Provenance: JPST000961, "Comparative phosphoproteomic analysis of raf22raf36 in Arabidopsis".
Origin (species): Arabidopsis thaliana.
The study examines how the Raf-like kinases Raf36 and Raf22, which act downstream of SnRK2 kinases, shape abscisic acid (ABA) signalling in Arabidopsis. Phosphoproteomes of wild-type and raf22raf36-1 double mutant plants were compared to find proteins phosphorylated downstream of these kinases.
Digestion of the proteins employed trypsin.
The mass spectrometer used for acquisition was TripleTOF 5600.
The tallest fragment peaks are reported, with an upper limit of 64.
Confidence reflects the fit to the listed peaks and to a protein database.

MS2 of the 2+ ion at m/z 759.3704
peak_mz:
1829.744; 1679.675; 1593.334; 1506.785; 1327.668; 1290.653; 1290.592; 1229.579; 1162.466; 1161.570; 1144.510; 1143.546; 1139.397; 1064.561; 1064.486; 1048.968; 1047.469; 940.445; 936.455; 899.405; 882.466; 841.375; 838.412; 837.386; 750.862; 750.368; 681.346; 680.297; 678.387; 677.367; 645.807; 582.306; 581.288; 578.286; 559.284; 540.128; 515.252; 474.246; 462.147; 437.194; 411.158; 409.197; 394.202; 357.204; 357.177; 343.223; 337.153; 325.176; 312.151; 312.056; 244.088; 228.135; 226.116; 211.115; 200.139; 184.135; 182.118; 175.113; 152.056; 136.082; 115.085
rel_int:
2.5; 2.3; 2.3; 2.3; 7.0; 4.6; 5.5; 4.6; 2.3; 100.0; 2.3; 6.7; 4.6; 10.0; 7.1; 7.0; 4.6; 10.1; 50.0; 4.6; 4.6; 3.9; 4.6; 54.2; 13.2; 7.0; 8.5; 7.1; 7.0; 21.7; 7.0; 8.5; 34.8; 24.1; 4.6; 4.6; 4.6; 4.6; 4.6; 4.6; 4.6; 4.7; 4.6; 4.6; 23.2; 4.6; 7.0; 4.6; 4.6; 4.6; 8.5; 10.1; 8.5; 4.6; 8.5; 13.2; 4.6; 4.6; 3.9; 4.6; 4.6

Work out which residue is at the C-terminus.
Arginine [R].

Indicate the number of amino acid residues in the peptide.
13 residues in total.

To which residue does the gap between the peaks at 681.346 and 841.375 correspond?
A residue mass of 160.031, that of cysteine (C) with carbamidomethylation, matches the observed gap of 160.029.

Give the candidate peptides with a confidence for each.
LNEPQVC[+57.0215]VSTTNR, 99%

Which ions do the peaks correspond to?
m/z 578.286: y5
m/z 677.367: y6
m/z 837.386: y7
m/z 936.455: y8
m/z 1161.570: y10
m/z 581.288: y10(2+)
m/z 1290.592: y11
m/z 645.807: y11(2+)
m/z 228.135: b2
m/z 357.177: b3
m/z 681.346: b6
m/z 841.375: b7
m/z 940.445: b8
m/z 1229.579: b11
m/z 1047.469: y9-17
m/z 1143.546: y10-18
m/z 437.194: b4-17
m/z 200.139: a2
m/z 750.368: parent-18(2+)
m/z 750.862: parent-17(2+)
m/z 226.116: int. PQ